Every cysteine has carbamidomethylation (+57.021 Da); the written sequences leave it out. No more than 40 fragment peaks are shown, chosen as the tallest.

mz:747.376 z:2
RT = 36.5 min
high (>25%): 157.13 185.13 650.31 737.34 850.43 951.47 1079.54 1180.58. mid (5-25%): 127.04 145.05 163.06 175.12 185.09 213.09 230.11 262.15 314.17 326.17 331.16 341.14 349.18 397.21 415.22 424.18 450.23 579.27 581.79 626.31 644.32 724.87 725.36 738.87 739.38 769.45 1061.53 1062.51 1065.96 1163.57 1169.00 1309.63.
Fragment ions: 175.12 y1, 262.15 y2, 349.18 y3, 450.23 y4, 579.27 y5, 650.31 y6, 737.34 y7, 850.43 y8, 951.47 y9, 1079.54 y10, 1180.58 y11, 1309.63 y12, 185.13 b2, 314.17 b3, 415.22 b4, 644.32 b6, 1061.53 y10-18, 1062.51 y10-17, 581.79 y11-18^2+, 397.21 b4-18, 626.31 b6-18, 157.13 a2, 738.87 precursor-17^2+, 230.11 int(TQ), 331.16 int(TQT)
Suggested sequence: ALETQTLSAETSSR
Confidence: very high, 99%
Chemical formula: C60H104N18O26 | Theoretical neutral mass: 1492.7369 Da | Matched intensity: 81% | Cleavages seen: 12 of 13

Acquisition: Material from Homo sapiens was analysed. Ion dissociation was performed by HCD.